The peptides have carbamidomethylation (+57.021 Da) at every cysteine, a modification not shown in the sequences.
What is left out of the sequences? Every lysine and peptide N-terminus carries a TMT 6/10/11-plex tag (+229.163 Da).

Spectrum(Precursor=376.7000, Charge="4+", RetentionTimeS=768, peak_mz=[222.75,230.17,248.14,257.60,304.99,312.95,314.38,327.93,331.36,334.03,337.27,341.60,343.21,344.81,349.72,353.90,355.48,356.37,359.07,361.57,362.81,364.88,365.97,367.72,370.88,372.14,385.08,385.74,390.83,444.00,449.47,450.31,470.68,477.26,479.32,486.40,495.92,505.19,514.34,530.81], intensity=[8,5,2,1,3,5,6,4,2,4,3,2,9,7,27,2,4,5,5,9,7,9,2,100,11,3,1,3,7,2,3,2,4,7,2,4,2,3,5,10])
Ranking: {"FHEHCSTK": "95%"}
Modified residues: only the fixed ones | Theoretical neutral mass: 1502.7706 Da | Precursor mass error: +0.2 ppm | Matched intensity: 5% | Bond coverage: 1 of 7 | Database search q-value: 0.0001 | Species: Mus musculus | Measured neutral mass: 1502.771 Da
Ions assigned: 477.26 is y2, 343.21 is b6^3+

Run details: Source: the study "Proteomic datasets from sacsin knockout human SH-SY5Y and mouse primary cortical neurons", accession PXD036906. The material is from Mus musculus. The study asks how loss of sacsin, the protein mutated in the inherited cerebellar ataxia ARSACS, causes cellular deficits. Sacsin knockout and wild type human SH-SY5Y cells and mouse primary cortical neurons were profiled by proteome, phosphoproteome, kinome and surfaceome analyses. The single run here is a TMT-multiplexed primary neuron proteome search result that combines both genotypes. The protease used was trypsin. Dissociation method: CID. Low-resolution MS/MS; allow 0.5 m/z on fragment masses.